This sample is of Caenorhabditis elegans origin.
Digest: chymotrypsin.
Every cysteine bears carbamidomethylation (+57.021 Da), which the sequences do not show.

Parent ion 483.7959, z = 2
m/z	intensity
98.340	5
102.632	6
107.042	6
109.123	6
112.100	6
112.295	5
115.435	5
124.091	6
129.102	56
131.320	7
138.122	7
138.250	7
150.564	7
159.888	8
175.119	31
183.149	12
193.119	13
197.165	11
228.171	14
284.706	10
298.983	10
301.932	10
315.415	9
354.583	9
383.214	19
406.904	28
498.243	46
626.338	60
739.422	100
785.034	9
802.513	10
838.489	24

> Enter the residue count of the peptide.
8 residues in total.

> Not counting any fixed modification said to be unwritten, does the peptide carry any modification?
No reportable modification.

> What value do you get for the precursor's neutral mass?
965.577 Da [(m/z − 1.00728) × 2].

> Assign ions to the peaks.
| m/z | ion |
|---|---|
| 175.119 | y1 +R |
| 383.214 | y3 +AH |
| 498.243 | y4 +D |
| 626.338 | y5 +K |
| 739.422 | y6 +I |
| 838.489 | y7 +V |
| 228.171 | b2 +KV |

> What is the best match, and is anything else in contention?
KVIKDAHR, probability 99%

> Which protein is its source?
Matrin-type domain-containing protein (prp-9, Q22469), residues 89 to 96.